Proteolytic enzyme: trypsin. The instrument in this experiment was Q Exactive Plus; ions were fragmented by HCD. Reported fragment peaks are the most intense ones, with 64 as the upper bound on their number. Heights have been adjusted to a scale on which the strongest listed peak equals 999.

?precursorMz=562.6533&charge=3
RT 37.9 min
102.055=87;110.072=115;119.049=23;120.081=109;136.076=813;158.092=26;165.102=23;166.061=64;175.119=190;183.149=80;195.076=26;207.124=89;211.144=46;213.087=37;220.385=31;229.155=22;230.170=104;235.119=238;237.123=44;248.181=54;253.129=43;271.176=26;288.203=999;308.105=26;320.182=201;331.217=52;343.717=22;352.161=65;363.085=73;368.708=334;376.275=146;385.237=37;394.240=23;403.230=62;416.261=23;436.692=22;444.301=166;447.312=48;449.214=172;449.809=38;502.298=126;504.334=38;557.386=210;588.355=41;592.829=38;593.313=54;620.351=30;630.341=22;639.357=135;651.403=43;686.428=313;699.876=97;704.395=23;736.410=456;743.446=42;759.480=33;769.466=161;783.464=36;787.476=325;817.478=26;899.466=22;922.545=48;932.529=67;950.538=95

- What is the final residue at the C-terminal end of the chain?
  Arginine, R.

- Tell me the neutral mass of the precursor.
  Applying (m/z − 1.00728) × 3 yields 1684.938 Da.

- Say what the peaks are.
  - y1, 175.119
- y2, 288.203
- y3, 403.230
- y4, 502.298
- y5, 639.357
- y5++, 320.182
- y6, 736.410
- y6++, 368.708
- y7, 899.466
- b1, 331.217
- b2, 444.301
- b3, 557.386
- b4, 686.428
- b5, 787.476
- b6, 950.538
- b8++, 592.829
- b10++, 699.876
- y1-NH3, 158.092
- y2-NH3, 271.176
- b5-H2O, 769.466
- b6-H2O, 932.529
- a5, 759.480
- a6, 922.545
- internal-PH-CO, 207.124
- internal-PH, 235.119
- internal-HVD, 352.161
- internal-PHVD, 449.214
- imm E, 102.055
- imm H, 110.072
- imm Y, 136.076
- intact tag, 230.170

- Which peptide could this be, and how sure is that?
  [+229.1629]-TLLETYPHVDIR (99%)

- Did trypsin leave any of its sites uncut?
  None.

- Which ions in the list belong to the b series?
  b1, b2, b3, b4, b5, b6, b8 and b10.